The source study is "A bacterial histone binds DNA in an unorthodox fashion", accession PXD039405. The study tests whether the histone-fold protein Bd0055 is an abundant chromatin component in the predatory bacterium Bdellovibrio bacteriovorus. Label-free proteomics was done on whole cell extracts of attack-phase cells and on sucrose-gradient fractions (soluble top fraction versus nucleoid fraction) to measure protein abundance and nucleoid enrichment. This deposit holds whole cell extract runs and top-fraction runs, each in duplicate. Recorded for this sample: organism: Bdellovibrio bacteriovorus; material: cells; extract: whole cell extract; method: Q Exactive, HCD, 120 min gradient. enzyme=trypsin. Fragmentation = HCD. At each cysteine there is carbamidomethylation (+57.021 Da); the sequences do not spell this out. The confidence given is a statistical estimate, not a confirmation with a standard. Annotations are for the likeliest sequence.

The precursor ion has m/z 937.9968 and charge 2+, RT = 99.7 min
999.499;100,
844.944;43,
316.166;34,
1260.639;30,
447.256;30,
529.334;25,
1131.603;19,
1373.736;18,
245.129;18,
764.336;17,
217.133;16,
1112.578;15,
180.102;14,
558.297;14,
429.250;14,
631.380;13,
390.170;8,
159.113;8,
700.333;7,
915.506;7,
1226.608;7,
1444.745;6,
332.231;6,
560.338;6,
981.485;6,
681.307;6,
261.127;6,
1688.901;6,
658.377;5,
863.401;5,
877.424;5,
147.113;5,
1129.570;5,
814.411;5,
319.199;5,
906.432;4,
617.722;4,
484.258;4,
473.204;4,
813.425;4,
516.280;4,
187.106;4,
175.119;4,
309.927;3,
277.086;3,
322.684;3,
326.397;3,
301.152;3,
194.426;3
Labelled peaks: 147.113: y1 +K | 332.231: y3 +GK | 447.256: y4 +N(+0.98) | 560.338: y5 +L | 631.380: y6 +A | 1131.603: y11 | 1260.639: y12 +E | 1373.736: y13 +L | 1444.745: y14 +A | 1688.901: y16 +PF | 844.944: y16^2 | 187.106: b2 +SV | 484.258: b5-H2O | 813.425: b8-H2O | 1226.608: b12-H2O | 159.113: a2 | 301.152: internal N(+0.98)GK | 316.166: internal PFA | 429.250: internal PFAL
Leading candidate: SVPFALESENAVALN(+0.98)GKK
How sure: 98%
Runners-up: nothing close
Monoisotopic mass: 1873.9785 Da
Mass error: +0.3 ppm
Bond coverage: 10 of 17
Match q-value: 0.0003
Protein match: Cell wall surface anchor family protein (B9G79_04875, A0A1Z3N669)
Position in protein: 161-178
Species: Bdellovibrio bacteriovorus
Measured neutral mass: 1873.979 Da
Residues the ladder does not order: S1-V2, P3-F4, S8-V12, G16-K17